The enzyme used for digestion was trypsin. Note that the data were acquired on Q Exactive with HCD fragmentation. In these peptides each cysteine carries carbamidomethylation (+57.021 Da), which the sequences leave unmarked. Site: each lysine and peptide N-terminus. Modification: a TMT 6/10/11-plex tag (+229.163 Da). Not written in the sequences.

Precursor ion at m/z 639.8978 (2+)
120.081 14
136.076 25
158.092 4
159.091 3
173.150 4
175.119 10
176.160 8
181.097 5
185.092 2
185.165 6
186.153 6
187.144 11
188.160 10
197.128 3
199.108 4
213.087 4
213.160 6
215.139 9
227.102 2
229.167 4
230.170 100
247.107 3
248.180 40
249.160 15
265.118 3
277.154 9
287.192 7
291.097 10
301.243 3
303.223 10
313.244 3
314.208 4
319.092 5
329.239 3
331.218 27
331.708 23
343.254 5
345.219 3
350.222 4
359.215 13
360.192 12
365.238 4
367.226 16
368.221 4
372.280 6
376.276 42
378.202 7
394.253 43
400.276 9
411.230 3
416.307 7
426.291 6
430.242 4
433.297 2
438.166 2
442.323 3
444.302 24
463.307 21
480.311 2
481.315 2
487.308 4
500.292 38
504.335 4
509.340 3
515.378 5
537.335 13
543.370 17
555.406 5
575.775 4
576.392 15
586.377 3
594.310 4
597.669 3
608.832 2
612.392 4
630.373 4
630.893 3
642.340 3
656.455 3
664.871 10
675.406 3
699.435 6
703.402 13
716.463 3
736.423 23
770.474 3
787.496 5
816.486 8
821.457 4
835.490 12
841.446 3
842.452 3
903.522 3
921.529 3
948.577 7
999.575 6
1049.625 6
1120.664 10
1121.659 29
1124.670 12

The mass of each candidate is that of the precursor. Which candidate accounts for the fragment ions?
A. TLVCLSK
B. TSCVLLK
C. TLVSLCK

Candidate A: TLVCLSK. b and y ions matched in the spectrum: 12 for A, 4 for B and 8 for C.

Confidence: high, 99%
Interpreted peaks:
| m/z | ion |
|---|---|
| 230.170 | cleaved tag |
| 303.223 | a1 |
| 331.218 | b1 |
| 376.276 | y1 |
| 416.307 | a2 |
| 426.291 | b2-H2O |
| 444.302 | b2 |
| 463.307 | y2 |
| 515.378 | a3 |
| 543.370 | b3 |
| 576.392 | y3 |
| 630.893 | prec-H2O++ |
| 675.406 | a4 |
| 703.402 | b4 |
| 736.423 | y4 |
| 816.486 | b5 |
| 835.490 | y5 |
| 903.522 | b6 |
| 948.577 | y6 |